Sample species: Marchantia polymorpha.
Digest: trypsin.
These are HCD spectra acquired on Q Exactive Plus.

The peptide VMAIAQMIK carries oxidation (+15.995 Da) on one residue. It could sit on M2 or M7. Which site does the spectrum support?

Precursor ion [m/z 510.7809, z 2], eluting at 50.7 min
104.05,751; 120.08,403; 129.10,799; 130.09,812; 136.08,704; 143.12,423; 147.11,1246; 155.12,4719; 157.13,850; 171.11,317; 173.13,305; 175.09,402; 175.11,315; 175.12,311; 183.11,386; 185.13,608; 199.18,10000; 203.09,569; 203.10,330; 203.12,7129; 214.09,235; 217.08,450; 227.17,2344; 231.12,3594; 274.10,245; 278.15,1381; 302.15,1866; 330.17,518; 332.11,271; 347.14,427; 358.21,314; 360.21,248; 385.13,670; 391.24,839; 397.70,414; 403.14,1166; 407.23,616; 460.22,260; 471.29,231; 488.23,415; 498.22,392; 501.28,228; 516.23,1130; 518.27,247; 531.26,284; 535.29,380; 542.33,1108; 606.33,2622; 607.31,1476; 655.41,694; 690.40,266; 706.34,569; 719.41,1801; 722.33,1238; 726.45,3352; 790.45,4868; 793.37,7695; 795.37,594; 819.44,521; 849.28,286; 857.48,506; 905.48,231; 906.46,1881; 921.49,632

Answer: M7 (VMAIAQM[+15.9949]IK). On the basis of b2 at 231.12, y5 at 606.33 and y7 at 790.45, the site that fits is M7, not M2.

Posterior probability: 99%
Assignments: 104.05 imm M, 129.10 y1-18, 130.09 y1-17, 147.11 y1, 203.12 a2, 231.12 b2, 302.15 b3, 347.14 AQM[+15.9949] internal, 360.21 y6^2+, 407.23 y3, 460.22 IAQM[+15.9949] internal, 471.29 y4-64, 518.27 y4-17, 535.29 y4, 542.33 y5-64, 606.33 y5, 655.41 y6-64, 719.41 y6, 726.45 y7-64, 790.45 y7, 857.48 y8-64, 921.49 y8